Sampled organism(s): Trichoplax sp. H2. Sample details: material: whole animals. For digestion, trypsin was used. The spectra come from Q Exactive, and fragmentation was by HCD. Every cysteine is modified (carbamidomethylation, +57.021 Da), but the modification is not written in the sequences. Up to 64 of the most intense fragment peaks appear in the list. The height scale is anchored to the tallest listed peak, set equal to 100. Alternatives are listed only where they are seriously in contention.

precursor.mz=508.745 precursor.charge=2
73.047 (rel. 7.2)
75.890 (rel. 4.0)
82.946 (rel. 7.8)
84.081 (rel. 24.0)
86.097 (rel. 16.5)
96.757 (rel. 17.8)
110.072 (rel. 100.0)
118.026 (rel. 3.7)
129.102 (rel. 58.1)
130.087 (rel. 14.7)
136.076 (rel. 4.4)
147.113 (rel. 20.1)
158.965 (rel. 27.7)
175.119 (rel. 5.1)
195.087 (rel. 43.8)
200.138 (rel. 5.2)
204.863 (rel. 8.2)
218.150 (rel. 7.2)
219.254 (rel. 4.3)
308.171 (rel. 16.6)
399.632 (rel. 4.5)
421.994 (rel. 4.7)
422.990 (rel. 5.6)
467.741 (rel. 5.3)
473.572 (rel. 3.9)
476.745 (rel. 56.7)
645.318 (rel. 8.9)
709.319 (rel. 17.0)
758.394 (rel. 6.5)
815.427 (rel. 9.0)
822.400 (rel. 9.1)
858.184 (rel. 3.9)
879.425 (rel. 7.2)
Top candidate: HGISAEGM(ox)AK 99%
Mods: oxidation on M8; Share of listed intensity explained: 77%; Cleavages seen: 5 of 9; Observed mass: 1015.475 Da; Order not fixed by the main ion series: S4-M8
Peak annotations:
73.047 (rel. 7.2) "n/a"
75.890 (rel. 4.0) "n/a"
82.946 (rel. 7.8) "n/a"
84.081 (rel. 24.0) "K-NH3 immonium"
86.097 (rel. 16.5) "L/I immonium"
96.757 (rel. 17.8) "n/a"
110.072 (rel. 100.0) "H immonium"
118.026 (rel. 3.7) "n/a"
129.102 (rel. 58.1) "y1-H2O"
130.087 (rel. 14.7) "y1-NH3"
136.076 (rel. 4.4) "n/a"
147.113 (rel. 20.1) "y1"
158.965 (rel. 27.7) "n/a"
175.119 (rel. 5.1) "n/a"
195.087 (rel. 43.8) "b2"
200.138 (rel. 5.2) "y2-H2O"
204.863 (rel. 8.2) "n/a"
218.150 (rel. 7.2) "y2"
219.254 (rel. 4.3) "n/a"
308.171 (rel. 16.6) "b3"
399.632 (rel. 4.5) "n/a"
421.994 (rel. 4.7) "n/a"
422.990 (rel. 5.6) "n/a"
467.741 (rel. 5.3) "n/a"
473.572 (rel. 3.9) "n/a"
476.745 (rel. 56.7) "precursor-CH4SO²⁺"
645.318 (rel. 8.9) "y7-CH4SO"
709.319 (rel. 17.0) "y7"
758.394 (rel. 6.5) "n/a"
815.427 (rel. 9.0) "y9-CH4SO"
822.400 (rel. 9.1) "y8"
858.184 (rel. 3.9) "n/a"
879.425 (rel. 7.2) "y9"